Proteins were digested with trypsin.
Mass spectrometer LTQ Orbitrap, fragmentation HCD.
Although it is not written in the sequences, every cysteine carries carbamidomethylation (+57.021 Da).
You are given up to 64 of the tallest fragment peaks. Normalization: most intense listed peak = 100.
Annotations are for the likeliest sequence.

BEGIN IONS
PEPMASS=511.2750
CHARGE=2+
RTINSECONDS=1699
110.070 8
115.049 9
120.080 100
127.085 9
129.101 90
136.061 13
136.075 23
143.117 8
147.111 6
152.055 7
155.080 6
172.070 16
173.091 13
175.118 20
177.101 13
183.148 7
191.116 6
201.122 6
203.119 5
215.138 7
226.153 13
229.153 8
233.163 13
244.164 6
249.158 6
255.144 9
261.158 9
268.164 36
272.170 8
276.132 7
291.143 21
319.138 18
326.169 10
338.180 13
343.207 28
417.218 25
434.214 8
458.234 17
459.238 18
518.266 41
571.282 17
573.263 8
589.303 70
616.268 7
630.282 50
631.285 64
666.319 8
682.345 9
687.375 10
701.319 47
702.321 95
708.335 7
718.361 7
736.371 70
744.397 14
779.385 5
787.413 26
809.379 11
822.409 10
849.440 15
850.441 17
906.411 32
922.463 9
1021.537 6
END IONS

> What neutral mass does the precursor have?
That works out to 1020.535 Da: (m/z − 1.00728) × 2.

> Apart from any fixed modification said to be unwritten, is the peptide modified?
None.

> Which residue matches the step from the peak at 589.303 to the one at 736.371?
Here the gap is 147.068, a match for phenylalanine (F) with its residue mass of 147.068.

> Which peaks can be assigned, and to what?
y_1 +R (175.118); y_5 (417.218); y_6 +T (518.266); y_7 +A (589.303); y_8 +F (736.371); b_2 +AT (173.091); y_8-H2O (718.361); b_2-H2O (155.080); b_3-H2O (268.164); F immonium (120.080)

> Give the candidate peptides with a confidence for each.
ATLFATGGAGR
Confidence: high, 99%
Probable co-eluting peptide: LKPKPIDVQVITHHMQR/4 at m/z 510.79, with y_3 (434.214); y_5 (708.335); y_6 (809.379); y_7 (922.463); y_8 (1021.537)